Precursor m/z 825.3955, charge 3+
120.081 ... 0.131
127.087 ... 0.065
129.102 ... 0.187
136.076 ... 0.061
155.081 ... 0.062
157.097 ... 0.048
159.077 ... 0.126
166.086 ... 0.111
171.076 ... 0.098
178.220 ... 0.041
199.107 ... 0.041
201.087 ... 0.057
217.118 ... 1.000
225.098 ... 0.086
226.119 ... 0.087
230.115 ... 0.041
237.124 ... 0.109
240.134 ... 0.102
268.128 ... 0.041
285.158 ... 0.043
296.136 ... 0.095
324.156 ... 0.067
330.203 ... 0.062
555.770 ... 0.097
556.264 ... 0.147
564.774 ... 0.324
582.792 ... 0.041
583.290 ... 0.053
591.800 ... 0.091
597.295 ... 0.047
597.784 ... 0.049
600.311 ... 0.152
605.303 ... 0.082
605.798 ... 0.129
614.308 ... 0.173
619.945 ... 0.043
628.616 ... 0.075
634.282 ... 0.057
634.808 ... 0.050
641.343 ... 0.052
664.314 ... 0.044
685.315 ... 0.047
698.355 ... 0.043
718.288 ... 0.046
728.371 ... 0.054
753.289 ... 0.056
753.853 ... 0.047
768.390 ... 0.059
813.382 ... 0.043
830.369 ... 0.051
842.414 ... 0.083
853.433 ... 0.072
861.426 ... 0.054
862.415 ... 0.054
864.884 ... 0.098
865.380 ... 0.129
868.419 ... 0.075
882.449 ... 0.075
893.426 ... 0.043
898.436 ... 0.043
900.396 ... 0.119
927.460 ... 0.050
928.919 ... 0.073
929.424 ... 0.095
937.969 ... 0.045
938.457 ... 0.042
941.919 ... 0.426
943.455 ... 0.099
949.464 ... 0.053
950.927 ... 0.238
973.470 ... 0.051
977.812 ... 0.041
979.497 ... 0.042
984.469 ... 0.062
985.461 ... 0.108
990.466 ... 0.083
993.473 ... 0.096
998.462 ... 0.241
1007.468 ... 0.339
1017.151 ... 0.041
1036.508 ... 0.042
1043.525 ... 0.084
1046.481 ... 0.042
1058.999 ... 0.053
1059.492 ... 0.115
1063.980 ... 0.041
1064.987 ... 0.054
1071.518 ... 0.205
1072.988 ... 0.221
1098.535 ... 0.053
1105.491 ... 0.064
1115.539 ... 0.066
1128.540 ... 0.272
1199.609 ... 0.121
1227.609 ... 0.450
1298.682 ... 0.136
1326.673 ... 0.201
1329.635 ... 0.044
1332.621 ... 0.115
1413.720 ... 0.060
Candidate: SHAISEHVEDAGVHSGDATLMLPT (secure)
PTMs: none | Monoisotopic mass: 2473.1544 Da | Precursor error: +4.2 ppm | Source protein: Carbamoyl-phosphate synthase [ammonia], mitochondrial (CPS1, P31327) | Species: Homo sapiens
Peak assignments:
199.107 → y2-H2O
217.118 → y2
225.098 → b2
296.136 → b3
330.203 → y3
861.426 → b8
864.884 → b17(2+)
865.380 → b17(2+) 13C
900.396 → b18(2+)
941.919 → b19-H2O(2+)
950.927 → b19(2+)
990.466 → b9
998.462 → b20-H2O(2+)
1007.468 → b20(2+)
1063.980 → b21-H2O(2+)
1072.988 → b21(2+)
1105.491 → b10
1332.621 → b13
Probable co-eluting peptide: AENGRLSNTQGVVSAF (2+, m/z 825.42): y1 166.086, b2 201.087, y2 237.124, y3 324.156, b7 728.371, b8 842.414, b9 943.455, b10 1071.518, b11 1128.540, b12 1227.609, b13 1326.673

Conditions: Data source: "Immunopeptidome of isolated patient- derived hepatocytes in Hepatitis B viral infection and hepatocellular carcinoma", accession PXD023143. The biological source of the sample is Homo sapiens. Experimental condition: extract: HLA-I bound peptides (immunoprecipitation). The analysis was done without digesting the sample with a protease. Note that the data were acquired on Orbitrap Fusion Lumos with HCD fragmentation.